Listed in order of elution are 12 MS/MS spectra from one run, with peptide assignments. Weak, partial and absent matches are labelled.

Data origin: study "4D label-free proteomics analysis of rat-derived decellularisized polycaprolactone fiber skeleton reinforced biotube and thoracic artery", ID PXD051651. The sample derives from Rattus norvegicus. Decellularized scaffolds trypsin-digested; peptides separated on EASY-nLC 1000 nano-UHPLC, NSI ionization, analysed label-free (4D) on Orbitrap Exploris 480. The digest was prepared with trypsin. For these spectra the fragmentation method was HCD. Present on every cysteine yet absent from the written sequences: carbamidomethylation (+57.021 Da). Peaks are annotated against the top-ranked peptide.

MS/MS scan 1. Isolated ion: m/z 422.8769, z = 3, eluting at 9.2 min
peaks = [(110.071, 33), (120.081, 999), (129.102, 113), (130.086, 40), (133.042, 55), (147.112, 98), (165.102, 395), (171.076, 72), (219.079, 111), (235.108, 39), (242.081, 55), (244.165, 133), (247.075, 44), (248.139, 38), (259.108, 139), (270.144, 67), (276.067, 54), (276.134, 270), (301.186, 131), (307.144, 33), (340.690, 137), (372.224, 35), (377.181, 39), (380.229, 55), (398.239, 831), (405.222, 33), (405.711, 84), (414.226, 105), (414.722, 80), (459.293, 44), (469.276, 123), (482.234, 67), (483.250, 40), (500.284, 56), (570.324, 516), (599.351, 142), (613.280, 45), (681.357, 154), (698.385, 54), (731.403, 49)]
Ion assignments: [(120.081, "imm(F)"), (244.165, "y2"), (129.102, "y1-H2O"), (147.112, "y1"), (133.042, "imm(C(cam))"), (731.403, "y7"), (459.293, "y4"), (130.086, "y1-NH3")]
Peptide: ICDFSNASKPK (probable)
Formula: C54H87N15O18S
Taxon: Rattus norvegicus
Measured neutral mass: 1265.609 Da

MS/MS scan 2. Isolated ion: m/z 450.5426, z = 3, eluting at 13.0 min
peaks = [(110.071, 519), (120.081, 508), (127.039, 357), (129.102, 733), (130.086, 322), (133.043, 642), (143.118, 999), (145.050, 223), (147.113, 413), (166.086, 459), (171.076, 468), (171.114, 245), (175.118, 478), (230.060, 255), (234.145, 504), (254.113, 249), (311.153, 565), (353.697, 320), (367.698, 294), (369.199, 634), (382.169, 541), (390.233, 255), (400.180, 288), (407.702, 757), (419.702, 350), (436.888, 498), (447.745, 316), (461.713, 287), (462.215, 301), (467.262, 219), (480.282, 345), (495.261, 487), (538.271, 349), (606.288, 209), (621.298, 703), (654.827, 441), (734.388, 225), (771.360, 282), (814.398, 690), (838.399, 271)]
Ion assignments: [(129.102, "y1-H2O"), (133.043, "a1"), (110.071, "imm(H)"), (120.081, "imm(F)"), (234.145, "y2"), (147.113, "y1"), (538.271, "y9 2+"), (480.282, "y4"), (130.086, "y1-NH3")]
Peptide: CNSEEHIFVSK (probable)
Formula: C57H88N16O20S
Taxon: Rattus norvegicus
Measured neutral mass: 1348.606 Da

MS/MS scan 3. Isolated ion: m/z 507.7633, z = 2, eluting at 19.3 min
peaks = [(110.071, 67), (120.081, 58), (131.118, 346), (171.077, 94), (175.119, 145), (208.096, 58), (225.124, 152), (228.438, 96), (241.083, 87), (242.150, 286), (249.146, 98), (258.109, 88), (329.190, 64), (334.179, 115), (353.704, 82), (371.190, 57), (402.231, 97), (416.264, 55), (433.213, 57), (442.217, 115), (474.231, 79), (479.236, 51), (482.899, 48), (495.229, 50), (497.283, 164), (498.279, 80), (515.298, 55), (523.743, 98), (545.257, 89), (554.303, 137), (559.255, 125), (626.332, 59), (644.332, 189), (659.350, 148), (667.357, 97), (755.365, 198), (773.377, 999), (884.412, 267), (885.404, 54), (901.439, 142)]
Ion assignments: [(773.377, "y6"), (242.150, "b2"), (884.412, "y7-NH3"), (755.365, "y6-H2O"), (644.332, "y5"), (497.283, "y4-H2O"), (225.124, "b2-NH3"), (175.119, "y1"), (901.439, "y7"), (442.217, "y7-H2O 2+"), (249.146, "y4-H2O 2+"), (258.109, "int QE"), (626.332, "y5-H2O"), (371.190, "b3"), (515.298, "y4")]
Peptide: LQEEKPDR (secure)
Formula: C42H71N13O16
Taxon: Rattus norvegicus
Measured neutral mass: 1013.512 Da

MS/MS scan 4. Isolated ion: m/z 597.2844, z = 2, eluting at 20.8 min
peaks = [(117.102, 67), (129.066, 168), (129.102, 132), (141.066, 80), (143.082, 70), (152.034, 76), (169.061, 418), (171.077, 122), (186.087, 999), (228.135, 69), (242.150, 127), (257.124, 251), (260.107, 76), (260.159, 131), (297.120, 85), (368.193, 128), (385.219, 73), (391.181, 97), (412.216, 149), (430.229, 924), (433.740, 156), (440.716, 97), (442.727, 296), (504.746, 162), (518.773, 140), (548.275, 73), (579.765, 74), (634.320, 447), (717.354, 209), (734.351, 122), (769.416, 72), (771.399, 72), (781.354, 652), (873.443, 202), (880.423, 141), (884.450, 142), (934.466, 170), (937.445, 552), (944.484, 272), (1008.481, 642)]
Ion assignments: [(934.466, "y8"), (129.102, "y1-H2O"), (734.351, "y6"), (260.107, "b2"), (548.275, "y4")]
Peptide: VCTVADLCQK (probable)
Formula: C48H84N14O17S2
Taxon: Rattus norvegicus
Measured neutral mass: 1192.554 Da

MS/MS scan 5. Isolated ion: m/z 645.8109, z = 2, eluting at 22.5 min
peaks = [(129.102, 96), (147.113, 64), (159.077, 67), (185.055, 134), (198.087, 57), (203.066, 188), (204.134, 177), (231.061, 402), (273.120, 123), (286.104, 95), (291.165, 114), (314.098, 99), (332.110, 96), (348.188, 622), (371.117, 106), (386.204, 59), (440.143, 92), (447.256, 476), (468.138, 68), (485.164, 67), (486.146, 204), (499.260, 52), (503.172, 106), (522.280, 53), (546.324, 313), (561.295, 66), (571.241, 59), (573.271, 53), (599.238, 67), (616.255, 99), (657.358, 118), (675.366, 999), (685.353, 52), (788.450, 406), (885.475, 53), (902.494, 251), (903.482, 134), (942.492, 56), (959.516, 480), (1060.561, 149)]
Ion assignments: [(675.366, "y7"), (348.188, "y4"), (959.516, "y10"), (447.256, "y5"), (788.450, "y8"), (231.061, "b2"), (546.324, "y6"), (902.494, "y9"), (486.146, "b5-NH3"), (203.066, "a2"), (204.134, "y2"), (1060.561, "y11"), (273.120, "int TGN"), (657.358, "y7-H2O"), (291.165, "y3"), (371.117, "b4-H2O"), (503.172, "b5"), (616.255, "b6"), (314.098, "b3-H2O"), (129.102, "y1-H2O"), (332.110, "b3"), (485.164, "b5-H2O"), (159.077, "int TG"), (147.113, "y1"), (386.204, "int TGNI"), (942.492, "y10-NH3"), (885.475, "y9-NH3")]
Peptide: DDTGNIEVVGSGK (secure)
Formula: C52H87N15O23
Taxon: Rattus norvegicus
Measured neutral mass: 1289.607 Da

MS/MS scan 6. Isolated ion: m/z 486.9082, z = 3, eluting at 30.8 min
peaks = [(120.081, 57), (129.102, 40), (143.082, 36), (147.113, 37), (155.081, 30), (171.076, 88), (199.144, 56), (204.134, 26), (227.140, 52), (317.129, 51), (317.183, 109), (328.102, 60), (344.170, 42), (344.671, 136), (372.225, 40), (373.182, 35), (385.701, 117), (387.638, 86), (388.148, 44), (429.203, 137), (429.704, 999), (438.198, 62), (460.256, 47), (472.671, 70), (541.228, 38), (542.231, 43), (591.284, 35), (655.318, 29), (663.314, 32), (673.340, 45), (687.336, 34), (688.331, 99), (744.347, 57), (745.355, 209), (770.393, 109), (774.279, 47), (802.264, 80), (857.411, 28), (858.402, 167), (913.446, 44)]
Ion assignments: [(385.701, "y8 2+"), (770.393, "y8"), (120.081, "imm(F)"), (317.129, "b3"), (673.340, "y7"), (129.102, "y1-H2O"), (147.113, "y1"), (204.134, "y2")]
Peptide: CGVALSTPGGAHFGK (probable)
Formula: C63H99N19O19S
Taxon: Rattus norvegicus
Measured neutral mass: 1457.703 Da

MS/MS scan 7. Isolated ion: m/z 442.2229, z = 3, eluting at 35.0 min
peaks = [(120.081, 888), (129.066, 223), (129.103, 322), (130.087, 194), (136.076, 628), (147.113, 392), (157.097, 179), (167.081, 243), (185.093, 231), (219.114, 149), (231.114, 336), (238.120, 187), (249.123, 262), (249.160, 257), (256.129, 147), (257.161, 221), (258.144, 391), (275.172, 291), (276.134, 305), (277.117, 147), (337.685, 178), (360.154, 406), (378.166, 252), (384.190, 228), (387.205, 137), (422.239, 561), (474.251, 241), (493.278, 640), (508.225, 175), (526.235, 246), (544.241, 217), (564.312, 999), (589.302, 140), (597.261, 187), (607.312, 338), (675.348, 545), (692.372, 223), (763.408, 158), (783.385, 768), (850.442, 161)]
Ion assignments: [(564.312, "y5"), (120.081, "imm(F)"), (493.278, "y4"), (422.239, "y3"), (675.348, "y6-NH3"), (360.154, "b3-H2O"), (147.113, "y1"), (258.144, "y2-NH3"), (129.103, "y1-H2O"), (276.134, "int FQ"), (275.172, "y2"), (249.123, "a2"), (378.166, "b3"), (167.081, "int PS-H2O"), (474.251, "y9 2+"), (185.093, "int PS"), (384.190, "int PSAQ"), (692.372, "y6"), (257.161, "y2-H2O"), (544.241, "b5-H2O"), (130.087, "y1-NH3"), (238.120, "int PSA-H2O"), (157.097, "int PS-CO"), (850.442, "y8"), (763.408, "y7"), (219.114, "int AF"), (277.117, "b2"), (256.129, "int PSA"), (589.302, "y11-H2O 2+")]
Peptide: EFTPSAQAAFQK (secure)
Formula: C60H89N15O19
Measured neutral mass: 1323.647 Da

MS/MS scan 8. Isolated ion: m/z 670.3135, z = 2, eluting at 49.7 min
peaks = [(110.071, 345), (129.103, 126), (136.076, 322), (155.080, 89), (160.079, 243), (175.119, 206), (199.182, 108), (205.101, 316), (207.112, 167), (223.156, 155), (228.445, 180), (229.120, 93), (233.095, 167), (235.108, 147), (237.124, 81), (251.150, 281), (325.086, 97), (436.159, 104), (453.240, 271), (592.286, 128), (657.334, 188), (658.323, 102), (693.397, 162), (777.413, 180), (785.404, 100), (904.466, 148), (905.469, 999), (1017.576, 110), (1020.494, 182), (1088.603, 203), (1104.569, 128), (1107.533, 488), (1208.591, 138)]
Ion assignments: [(905.469, "y7"), (1107.533, "y9"), (136.076, "imm(Y)"), (205.101, "a2"), (453.240, "y7 2+"), (175.119, "y1"), (1020.494, "y8"), (233.095, "b2"), (693.397, "y5"), (1208.591, "y10")]
Peptide: MTSDPDEYLLR (secure)
Formula: C57H90N14O21S
Taxon: Rattus norvegicus
Measured neutral mass: 1338.612 Da

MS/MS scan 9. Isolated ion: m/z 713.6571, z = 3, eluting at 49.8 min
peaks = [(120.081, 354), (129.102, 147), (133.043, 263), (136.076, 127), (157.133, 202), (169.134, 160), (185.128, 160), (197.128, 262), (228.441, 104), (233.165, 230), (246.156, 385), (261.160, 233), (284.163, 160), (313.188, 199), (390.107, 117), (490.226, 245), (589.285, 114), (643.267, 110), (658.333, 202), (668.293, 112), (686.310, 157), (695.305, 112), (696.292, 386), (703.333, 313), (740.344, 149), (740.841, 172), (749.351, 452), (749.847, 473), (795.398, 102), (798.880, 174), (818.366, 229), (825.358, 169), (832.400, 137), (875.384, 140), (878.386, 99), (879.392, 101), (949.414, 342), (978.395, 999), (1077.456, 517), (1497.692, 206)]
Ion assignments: [(978.395, "y8"), (1077.456, "y9"), (246.156, "y2"), (949.414, "b9"), (703.333, "y6"), (133.043, "imm(C(cam))"), (490.226, "y4"), (818.366, "y7"), (157.133, "a2"), (313.188, "b3"), (185.128, "b2"), (686.310, "y6-NH3"), (136.076, "imm(Y)"), (390.107, "int CDN"), (879.392, "b8 M+1"), (878.386, "b8")]
Peptide: ALQYACGNALVCDNVEDAR (secure)
Formula: C87H139N27O32S2
Measured neutral mass: 2137.949 Da

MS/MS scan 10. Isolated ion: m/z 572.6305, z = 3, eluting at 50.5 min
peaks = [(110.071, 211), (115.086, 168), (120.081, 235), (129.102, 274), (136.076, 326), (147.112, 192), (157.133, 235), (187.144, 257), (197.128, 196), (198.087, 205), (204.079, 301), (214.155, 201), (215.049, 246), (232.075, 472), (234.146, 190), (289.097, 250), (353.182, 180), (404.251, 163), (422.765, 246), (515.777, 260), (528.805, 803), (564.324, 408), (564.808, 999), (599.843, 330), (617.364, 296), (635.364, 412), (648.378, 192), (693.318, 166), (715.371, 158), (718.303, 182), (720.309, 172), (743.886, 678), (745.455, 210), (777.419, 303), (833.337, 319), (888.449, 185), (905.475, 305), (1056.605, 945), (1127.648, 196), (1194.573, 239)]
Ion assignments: [(136.076, "imm(Y)"), (1194.573, "y10"), (120.081, "imm(F)"), (157.133, "a2"), (110.071, "imm(H)"), (693.318, "y5")]
Peptide: ALVTHPGISFYEEPR (uncertain)
Measured neutral mass: 1714.870 Da
Probably co-isolated: ACGCAAAPDVKELLSR/3 at m/z 573.28, with b2 232.075, b3 289.097, y5 617.364, y6 745.455, y9 1056.605, y10 1127.648

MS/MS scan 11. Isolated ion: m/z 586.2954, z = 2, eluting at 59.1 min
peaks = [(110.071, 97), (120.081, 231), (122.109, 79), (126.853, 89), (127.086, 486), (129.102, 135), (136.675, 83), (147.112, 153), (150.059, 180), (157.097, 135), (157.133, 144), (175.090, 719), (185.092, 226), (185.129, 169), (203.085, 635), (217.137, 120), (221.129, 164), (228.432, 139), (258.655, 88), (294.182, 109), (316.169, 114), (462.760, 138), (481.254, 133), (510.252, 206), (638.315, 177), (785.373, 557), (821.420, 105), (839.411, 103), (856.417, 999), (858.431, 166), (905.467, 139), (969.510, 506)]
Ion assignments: [(856.417, "y7"), (175.090, "a2"), (203.085, "b2"), (785.373, "y6"), (969.510, "y8"), (120.081, "imm(F)"), (510.252, "y4"), (638.315, "y5"), (185.129, "int IA"), (147.112, "y1"), (157.133, "int IA-CO"), (129.102, "y1-H2O"), (316.169, "b3"), (294.182, "y2")]
Peptide: AMIAFQSEFK (secure)
Formula: C54H82N12O15S
Taxon: Rattus norvegicus
Measured neutral mass: 1170.576 Da

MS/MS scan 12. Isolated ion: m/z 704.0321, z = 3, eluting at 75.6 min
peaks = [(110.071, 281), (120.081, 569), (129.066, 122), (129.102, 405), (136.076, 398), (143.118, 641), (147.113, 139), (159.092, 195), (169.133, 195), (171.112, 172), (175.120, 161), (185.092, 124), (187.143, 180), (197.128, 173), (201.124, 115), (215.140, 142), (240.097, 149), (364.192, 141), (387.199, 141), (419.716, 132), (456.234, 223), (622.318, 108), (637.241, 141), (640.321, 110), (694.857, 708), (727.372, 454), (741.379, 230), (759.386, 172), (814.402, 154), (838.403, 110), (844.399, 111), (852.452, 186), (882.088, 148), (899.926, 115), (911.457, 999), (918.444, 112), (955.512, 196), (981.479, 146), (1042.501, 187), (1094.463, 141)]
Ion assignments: [(911.457, "y10"), (727.372, "y8"), (129.102, "y1-H2O"), (741.379, "b7-H2O"), (456.234, "y10 2+"), (955.512, "b9"), (1042.501, "y11"), (759.386, "b7"), (814.402, "y9"), (240.097, "b2-H2O"), (364.192, "y8 2+"), (147.113, "y1"), (640.321, "b6-H2O")]
Peptide: EQLSSLTPVLMPSPSAGPGNK (probable)
Formula: C91H152N24O31S
Measured neutral mass: 2109.074 Da